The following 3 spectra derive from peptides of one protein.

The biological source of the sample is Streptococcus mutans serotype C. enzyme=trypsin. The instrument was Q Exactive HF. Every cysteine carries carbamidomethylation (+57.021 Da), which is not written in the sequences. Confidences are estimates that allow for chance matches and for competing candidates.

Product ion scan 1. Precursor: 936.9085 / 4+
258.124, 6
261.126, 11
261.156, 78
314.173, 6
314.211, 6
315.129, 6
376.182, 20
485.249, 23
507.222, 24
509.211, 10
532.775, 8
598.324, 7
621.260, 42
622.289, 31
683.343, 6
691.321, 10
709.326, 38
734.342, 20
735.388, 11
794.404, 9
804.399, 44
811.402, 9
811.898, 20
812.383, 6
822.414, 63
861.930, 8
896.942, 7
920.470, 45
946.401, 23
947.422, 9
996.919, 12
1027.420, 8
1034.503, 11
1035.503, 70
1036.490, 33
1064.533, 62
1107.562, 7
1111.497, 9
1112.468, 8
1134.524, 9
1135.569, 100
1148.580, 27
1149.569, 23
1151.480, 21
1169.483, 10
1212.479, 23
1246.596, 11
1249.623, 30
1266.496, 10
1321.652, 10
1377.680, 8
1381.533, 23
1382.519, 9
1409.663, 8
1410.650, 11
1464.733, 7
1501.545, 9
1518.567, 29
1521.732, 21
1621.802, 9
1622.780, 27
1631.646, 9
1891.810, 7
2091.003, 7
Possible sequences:
1. AANDHLSILEAWSDNDTPYLHDDGDNMINMDNK, 0.99
Identified fragments: 261.16 [y2] | 376.18 [y3] | 507.22 [y4] | 621.26 [y5] | 734.34 [y6] | 1151.48 [y10] | 1266.50 [y11] | 1381.53 [y12] | 1518.57 [y13] | 1891.81 [y16] | 946.40 [y16^2] | 996.92 [y17^2] | 1212.48 [y21^2] | 509.21 [b5] | 622.29 [b6] | 709.33 [b7] | 822.41 [b8] | 1064.53 [b10] | 532.78 [b10^2] | 1135.57 [b11] | 1321.65 [b12] | 1501.55 [y13-NH3] | 691.32 [b7-H2O] | 804.40 [b8-H2O] | 258.12 [AW internal] | 314.17 [LEA internal]

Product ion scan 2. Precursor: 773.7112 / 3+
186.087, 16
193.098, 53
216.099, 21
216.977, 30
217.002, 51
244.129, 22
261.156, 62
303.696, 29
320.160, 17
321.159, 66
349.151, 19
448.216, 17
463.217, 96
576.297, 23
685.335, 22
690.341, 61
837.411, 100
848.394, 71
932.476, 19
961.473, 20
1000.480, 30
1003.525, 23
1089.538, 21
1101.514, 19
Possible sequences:
1. GAGYVLKDQATNTYFNISDNK, 0.99
Identified fragments: 261.16 [y2] | 463.22 [y4] | 576.30 [y5] | 690.34 [y6] | 837.41 [y7] | 1000.48 [y8] | 1101.51 [y9] | 186.09 [b3] | 349.15 [b4] | 448.22 [b5] | 932.48 [b9] | 1003.53 [b10] | 244.13 [y2-NH3] | 685.34 [y12-H2O^2] | 321.16 [a4] | 216.10 [TN internal] | 320.16 [GYV internal]

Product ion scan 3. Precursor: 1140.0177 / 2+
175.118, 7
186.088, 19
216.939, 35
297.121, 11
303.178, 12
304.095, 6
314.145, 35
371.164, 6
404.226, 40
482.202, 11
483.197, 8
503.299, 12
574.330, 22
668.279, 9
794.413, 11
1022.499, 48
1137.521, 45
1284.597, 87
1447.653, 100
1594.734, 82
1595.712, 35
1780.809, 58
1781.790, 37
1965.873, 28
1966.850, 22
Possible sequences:
1. NAQGQWFYFDNNGYAVTGAR, 0.99
Identified fragments: 175.12 [y1] | 303.18 [y3] | 404.23 [y4] | 503.30 [y5] | 574.33 [y6] | 794.41 [y8] | 1022.50 [y10] | 1137.52 [y11] | 1284.60 [y12] | 1447.65 [y13] | 1594.73 [y14] | 1780.81 [y15] | 1965.87 [y17] | 186.09 [b2] | 314.15 [b3] | 371.16 [b4] | 297.12 [b3-NH3] | 482.20 [b5-NH3] | 668.28 [b6-NH3]

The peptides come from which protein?
Glucosyltransferase-I (gtfB, P08987).

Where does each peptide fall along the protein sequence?
AANDHLSILEAWSDNDTPYLHDDGDNMINMDNK (480-512), GAGYVLKDQATNTYFNISDNK (1031-1051), NAQGQWFYFDNNGYAVTGAR (1285-1304).

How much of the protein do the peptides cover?
Coverage by residue: 74 of 1476 (5%).